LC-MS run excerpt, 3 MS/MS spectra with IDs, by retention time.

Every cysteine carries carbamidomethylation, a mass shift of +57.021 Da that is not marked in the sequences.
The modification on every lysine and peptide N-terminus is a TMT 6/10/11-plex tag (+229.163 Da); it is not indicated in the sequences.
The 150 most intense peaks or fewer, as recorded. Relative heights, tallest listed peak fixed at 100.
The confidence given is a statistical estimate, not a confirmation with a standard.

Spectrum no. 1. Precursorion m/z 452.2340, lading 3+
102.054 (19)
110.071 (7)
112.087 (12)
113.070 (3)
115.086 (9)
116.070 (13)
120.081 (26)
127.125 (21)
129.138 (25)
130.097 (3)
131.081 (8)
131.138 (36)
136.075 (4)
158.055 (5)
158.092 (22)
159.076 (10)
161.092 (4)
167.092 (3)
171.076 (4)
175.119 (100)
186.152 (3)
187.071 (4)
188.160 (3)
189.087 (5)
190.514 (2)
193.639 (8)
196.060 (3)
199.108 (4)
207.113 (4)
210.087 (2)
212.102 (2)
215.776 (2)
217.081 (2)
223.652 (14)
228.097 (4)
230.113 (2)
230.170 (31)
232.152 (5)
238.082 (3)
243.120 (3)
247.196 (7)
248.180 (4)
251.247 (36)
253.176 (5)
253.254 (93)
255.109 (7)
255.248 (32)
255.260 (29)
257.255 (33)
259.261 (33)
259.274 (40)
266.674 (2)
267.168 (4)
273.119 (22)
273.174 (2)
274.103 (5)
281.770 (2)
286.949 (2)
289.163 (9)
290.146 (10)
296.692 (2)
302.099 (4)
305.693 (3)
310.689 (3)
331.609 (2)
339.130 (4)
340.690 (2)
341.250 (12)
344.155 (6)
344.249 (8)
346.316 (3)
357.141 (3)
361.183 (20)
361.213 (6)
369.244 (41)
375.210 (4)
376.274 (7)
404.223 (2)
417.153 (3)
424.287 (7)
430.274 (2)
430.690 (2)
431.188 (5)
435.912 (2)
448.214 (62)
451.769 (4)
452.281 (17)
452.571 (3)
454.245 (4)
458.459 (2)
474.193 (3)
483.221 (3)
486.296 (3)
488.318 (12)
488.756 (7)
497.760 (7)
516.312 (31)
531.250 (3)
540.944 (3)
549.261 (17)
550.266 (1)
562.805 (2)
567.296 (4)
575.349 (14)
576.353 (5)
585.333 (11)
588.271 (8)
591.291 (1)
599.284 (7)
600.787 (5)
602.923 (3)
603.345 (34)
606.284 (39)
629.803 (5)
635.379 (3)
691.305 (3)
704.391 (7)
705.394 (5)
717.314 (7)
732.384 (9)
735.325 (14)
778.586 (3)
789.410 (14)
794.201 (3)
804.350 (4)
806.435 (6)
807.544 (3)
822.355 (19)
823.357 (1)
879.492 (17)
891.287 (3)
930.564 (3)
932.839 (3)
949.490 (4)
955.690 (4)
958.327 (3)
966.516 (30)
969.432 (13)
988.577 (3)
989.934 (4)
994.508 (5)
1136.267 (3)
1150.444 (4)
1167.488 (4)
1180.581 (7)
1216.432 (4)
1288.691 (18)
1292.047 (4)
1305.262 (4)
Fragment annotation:
175.119 → y1+ +R
290.146 → y2+ +D
361.183 → y3+ +A
448.214 → y4+ +S
549.261 → y5+ +T
606.284 → y6+ +G
735.325 → y7+ +E
822.355 → y8+ +S
969.432 → y9+ +F
193.639 → b1++ +R
310.689 → b3++ +FS
375.210 → b4++ +E
806.435 → b5+ +G
454.245 → b6++ +T
994.508 → b7+ +S
497.760 → b7++
1180.581 → b9+ +AD
158.092 → y1-NH3+
273.119 → y2-NH3+
344.155 → y3-NH3+
431.188 → y4-NH3+
531.250 → y5-H2O+
588.271 → y6-H2O+
717.314 → y7-H2O+
804.350 → y8-H2O+
516.312 → b2-NH3+
603.345 → b3-NH3+
732.384 → b4-NH3+
789.410 → b5-NH3+
488.756 → b7-H2O++
966.516 → a7+
131.081 → internal GT-CO
159.076 → internal GT
161.092 → internal TS-CO
171.076 → internal TS-H2O
187.071 → internal EG
189.087 → internal TS
217.081 → internal SE
274.103 → internal SEG
102.054 → imm. E
112.087 → imm. R-NH3
120.081 → imm. F
230.170 → cleaved tag
127.125 → tag reporter
129.138 → tag reporter
131.138 → tag reporter
550.266 → y5+ iso1
823.357 → y8+ iso1
Sequence: RFSEGTSADR
Probability correct: 99%

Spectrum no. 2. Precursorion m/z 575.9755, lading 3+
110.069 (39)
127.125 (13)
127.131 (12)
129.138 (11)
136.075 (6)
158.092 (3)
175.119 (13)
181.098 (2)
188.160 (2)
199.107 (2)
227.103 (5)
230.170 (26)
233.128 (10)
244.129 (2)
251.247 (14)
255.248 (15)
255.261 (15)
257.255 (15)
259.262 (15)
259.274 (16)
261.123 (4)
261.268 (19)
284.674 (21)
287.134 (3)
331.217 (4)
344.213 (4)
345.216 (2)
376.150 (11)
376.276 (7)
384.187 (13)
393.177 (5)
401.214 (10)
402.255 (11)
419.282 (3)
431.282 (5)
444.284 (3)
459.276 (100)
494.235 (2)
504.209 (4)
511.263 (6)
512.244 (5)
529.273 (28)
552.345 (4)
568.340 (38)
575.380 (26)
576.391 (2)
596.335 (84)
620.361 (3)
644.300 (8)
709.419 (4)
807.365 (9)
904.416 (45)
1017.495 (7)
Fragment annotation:
175.119 → y1+ +R
401.214 → y3+ +PE
529.273 → y4+ +Q
644.300 → y5+ +D
807.365 → y6+ +Y
904.416 → y7+ +P
1017.495 → y8+ +L
331.217 → b1+ +T
402.255 → b2+ +A
459.276 → b3+ +G
596.335 → b4+ +H
709.419 → b5+ +I
158.092 → y1-NH3+
287.134 → y2-NH3+
384.187 → y3-NH3+
511.263 → y4-H2O+
512.244 → y4-NH3+
431.282 → a3+
568.340 → a4+
199.107 → internal PE-CO
227.103 → internal PE
233.128 → internal PY-CO
261.123 → internal PY
376.150 → internal PYD
504.209 → internal PYDQ
110.069 → imm. H
136.075 → imm. Y
230.170 → cleaved tag
127.125 → tag reporter
127.131 → tag reporter
129.138 → tag reporter
Sequence: TAGHILPYDQPER
Probability correct: 99%

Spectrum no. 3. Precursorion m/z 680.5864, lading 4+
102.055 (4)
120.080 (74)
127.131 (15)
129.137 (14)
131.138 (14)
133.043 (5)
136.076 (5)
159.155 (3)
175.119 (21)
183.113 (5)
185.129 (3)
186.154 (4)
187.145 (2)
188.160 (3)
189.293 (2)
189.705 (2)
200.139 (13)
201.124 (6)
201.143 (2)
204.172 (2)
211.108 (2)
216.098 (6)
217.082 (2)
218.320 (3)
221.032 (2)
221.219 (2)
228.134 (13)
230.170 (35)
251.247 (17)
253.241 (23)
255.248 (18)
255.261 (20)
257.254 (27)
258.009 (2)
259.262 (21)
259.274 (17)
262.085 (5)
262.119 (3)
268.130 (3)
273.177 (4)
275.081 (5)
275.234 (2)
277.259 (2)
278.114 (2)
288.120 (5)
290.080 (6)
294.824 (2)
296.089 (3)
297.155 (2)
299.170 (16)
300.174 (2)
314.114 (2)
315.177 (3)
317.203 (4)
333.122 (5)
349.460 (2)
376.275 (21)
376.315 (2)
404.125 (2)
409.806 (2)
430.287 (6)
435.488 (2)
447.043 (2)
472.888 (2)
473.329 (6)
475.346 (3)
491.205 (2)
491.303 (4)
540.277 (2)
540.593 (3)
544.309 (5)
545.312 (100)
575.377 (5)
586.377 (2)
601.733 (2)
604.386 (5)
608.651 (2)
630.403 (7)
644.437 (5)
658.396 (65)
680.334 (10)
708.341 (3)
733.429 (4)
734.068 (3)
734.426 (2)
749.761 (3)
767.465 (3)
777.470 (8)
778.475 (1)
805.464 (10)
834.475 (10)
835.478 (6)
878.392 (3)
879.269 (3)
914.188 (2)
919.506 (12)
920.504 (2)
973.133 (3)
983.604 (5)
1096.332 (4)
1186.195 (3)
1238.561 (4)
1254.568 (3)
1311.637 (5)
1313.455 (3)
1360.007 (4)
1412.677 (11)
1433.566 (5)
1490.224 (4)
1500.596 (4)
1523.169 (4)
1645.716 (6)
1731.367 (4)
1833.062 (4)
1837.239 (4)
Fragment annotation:
175.119 → y1+ +R
1311.637 → y8+
1412.677 → y9+ +T
317.203 → b1+ +S
430.287 → b2+ +L
545.312 → b3+ +D
658.396 → b4+ +L
805.464 → b5+ +F
919.506 → b6+ +N
630.403 → a4+
777.470 → a5+
404.125 → internal NCE
102.055 → imm. E
120.080 → imm. F
133.043 → imm. C(cam)
136.076 → imm. Y
230.170 → cleaved tag
127.131 → tag reporter
129.137 → tag reporter
131.138 → tag reporter
778.475 → a5+ iso1
920.504 → b6+ iso1
Sequence: SLDLFNCEVTNEEEYKDR
Probability correct: 99%

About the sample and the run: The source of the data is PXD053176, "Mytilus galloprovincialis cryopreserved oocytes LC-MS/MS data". Species of origin: Mytilus galloprovincialis. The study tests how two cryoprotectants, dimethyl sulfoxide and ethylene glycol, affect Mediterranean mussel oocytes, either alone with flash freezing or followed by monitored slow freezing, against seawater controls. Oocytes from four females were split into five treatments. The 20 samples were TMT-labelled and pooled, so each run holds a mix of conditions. Experimental condition: material: oocytes; multiplexed conditions: seawater control, DMSO 1.5 M, ethylene glycol 1.5 M, each cryoprotectant with flash freezing or monitored slow freezing; fraction: 3. Proteolysis: trypsin. Data were collected on LTQ Orbitrap Elite.